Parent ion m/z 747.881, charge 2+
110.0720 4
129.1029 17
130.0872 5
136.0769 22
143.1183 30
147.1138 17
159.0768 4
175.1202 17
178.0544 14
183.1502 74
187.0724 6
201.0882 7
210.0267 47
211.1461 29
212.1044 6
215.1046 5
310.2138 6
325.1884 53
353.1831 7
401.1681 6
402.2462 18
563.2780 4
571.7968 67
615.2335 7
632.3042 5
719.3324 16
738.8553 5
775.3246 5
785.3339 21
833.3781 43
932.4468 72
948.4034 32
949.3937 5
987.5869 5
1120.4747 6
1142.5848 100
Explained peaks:
* 175.1202 = y1
* 183.1502 = IP-28 internal
* 211.1461 = IP internal
* 212.1044 = a3
* 310.2138 = PIV internal
* 325.1884 = a4
* 353.1831 = b4
* 402.2462 = y4
* 563.2780 = y11-17^2+
* 571.7968 = y11^2+
* 632.3042 = y6
* 719.3324 = y7
* 833.3781 = y8
* 932.4468 = y9
* 1142.5848 = y11
Suggested sequence: (pyro)-QAGIPIVNSDDGAVR
Probability correct: 99%
Modifications: cyclisation to pyroglutamate on the N-terminus; Elemental formula: C63H103N19O23; Monoisotopic mass: 1493.7474 Da; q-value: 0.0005; Neutral mass: 1493.747 Da; Stretches of unproven order: Q1-I4, P5-I6, G12-V14

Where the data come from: The protease here was trypsin. Instrument = Q Exactive.